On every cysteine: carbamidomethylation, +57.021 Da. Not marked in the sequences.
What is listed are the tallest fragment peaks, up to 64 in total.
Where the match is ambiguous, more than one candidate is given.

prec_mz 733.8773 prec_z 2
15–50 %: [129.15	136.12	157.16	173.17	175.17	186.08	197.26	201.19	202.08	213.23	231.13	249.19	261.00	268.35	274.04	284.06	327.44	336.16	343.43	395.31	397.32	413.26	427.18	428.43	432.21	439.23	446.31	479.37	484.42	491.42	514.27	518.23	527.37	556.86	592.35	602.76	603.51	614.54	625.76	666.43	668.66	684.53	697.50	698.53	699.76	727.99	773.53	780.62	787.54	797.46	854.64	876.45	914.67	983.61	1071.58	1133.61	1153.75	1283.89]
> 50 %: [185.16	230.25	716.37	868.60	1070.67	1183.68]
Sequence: IAVLSDAETATGYR
Match confidence: firm
Elemental formula: C63H103N17O23 | Calculated monoisotopic mass: 1465.7413 Da | Explained intensity: 33% | Bonds covered: 8 of 13 | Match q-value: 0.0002 | Protein: V-type ATP synthase, F subunit (DR_0699, Q9RWG9) | Species: Deinococcus radiodurans | Neutral mass: 1465.740 Da | Stretches of unproven order: I1-A2, E8-T11, G12-Y13
Identified fragments:
- 175.17: y1
- 395.31: y3
- 797.46: y7
- 868.60: y8
- 983.61: y9
- 1070.67: y10
- 1183.68: y11
- 592.35: y11^2
- 185.16: b2
- 397.32: b4
- 484.42: b5
- 479.37: y4-17
- 157.16: a2
- 668.66: y6 or y13-18^2
- 136.12: imm Y
- 1071.58: y10 iso1

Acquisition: Cleaved with trypsin. The fragments were produced by HCD. The fragment scans are low resolution (about ±0.5 m/z).